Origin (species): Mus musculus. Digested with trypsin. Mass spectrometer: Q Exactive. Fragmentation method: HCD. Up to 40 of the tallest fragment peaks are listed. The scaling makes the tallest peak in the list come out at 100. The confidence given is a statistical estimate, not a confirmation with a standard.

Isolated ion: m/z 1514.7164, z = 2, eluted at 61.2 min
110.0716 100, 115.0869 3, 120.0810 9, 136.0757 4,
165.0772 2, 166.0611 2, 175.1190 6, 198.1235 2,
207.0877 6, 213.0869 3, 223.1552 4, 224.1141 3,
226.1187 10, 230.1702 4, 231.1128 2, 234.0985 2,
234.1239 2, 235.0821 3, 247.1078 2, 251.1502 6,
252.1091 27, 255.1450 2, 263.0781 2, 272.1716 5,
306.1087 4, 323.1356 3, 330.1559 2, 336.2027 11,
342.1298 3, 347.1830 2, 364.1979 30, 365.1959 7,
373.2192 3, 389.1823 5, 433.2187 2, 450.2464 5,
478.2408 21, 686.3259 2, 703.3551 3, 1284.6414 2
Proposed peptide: [Acetyl]-ALHNPQYIFGDFSPDEFNQFFVTPR [90%]
Modifications: acetylation on the N-terminus; Precursor error: -0.3 ppm; Species: Mus musculus; Stretches of unproven order: A1-H3, P5-Q6, Y7-D15, E16-V22
Peak identities: 110.0716: imm H, 120.0810: imm F, 136.0757: imm Y, 175.1190: y1, 198.1235: internal PQ-CO, 213.0869: internal PD, 223.1552: internal LH-CO, 224.1141: internal HN-CO, 226.1187: internal PQ, 251.1502: internal LH, 252.1091: internal HN, 255.1450: y2-NH3, 272.1716: y2, 336.2027: a3, 342.1298: internal PDE, 364.1979: b3, 365.1959: internal LHN, 373.2192: y3, 389.1823: internal PQY, 450.2464: a4, 478.2408: b4, 686.3259: b6-NH3, 703.3551: b6, 1284.6414: y10